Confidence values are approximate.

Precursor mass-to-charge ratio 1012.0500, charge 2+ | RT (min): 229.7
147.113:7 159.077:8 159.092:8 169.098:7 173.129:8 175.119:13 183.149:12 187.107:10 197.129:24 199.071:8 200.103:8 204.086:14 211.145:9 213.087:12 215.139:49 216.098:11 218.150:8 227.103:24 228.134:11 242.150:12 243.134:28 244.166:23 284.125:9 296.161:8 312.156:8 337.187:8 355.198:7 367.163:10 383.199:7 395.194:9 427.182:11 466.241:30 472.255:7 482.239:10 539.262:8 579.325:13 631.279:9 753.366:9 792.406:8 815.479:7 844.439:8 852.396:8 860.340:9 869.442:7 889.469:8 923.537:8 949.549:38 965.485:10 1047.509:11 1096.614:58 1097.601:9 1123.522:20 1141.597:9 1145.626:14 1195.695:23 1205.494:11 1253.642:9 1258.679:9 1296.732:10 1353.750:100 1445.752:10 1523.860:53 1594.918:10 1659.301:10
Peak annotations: {"159.08": "int(GT)", "175.12": "y1", "216.10": "int(AGS)", "228.13": "b3", "242.15": "int(AGI)", "466.24": "y4", "482.24": "b7-H2O", "539.26": "b8-H2O", "579.33": "y5", "949.55": "y9", "1096.61": "y10", "1195.70": "y11", "1296.73": "y12", "1353.75": "y13", "1523.86": "y15"}
Top hit: GVAGSGAGIGTVFGSLIIGYAR
Confidence: confident, 99%
Calculated mass: 2022.0898 Da; Matched intensity: 42%; Backbone bonds with an ion: 10 of 21; Stretches of unproven order: G1-A3, G4-A7, G8-I9, G14-I17, G19-A21

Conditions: The sample was obtained from Homo sapiens. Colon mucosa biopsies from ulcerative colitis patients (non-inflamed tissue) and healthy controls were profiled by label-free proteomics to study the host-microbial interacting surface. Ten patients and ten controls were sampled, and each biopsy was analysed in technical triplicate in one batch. Acquired with HCD fragmentation.